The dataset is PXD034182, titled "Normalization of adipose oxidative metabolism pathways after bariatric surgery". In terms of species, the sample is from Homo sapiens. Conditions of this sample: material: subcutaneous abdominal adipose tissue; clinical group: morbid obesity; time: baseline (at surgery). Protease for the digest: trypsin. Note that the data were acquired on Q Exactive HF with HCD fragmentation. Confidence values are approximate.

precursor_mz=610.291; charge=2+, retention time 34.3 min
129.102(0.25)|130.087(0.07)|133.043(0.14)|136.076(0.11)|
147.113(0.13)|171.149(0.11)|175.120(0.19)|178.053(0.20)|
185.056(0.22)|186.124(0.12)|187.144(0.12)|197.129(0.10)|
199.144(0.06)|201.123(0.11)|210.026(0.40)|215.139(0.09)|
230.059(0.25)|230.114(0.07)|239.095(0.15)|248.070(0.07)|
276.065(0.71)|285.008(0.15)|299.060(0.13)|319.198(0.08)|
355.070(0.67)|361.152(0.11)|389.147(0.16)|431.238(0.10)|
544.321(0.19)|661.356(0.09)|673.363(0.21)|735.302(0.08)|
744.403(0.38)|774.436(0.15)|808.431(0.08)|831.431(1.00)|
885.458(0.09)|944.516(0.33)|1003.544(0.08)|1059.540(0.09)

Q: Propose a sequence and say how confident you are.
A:
1. C[Carbamidomethyl]DISAEIQQR (prob. 99%)

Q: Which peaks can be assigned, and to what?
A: 831.431 [y(7)], 276.065 [b(2)], 744.403 [y(6)], 944.516 [y(8)], 673.363 [y(5)], 175.120 [y(1)], 544.321 [y(4)], 389.147 [b(3)], 133.043 [a(1)], 201.123 [int IS], 361.152 [a(3)], 431.238 [y(3)], 1059.540 [y(9)], 248.070 [a(2)]

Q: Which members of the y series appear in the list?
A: y1, y3, y4, y5, y6, y7, y8 and y9.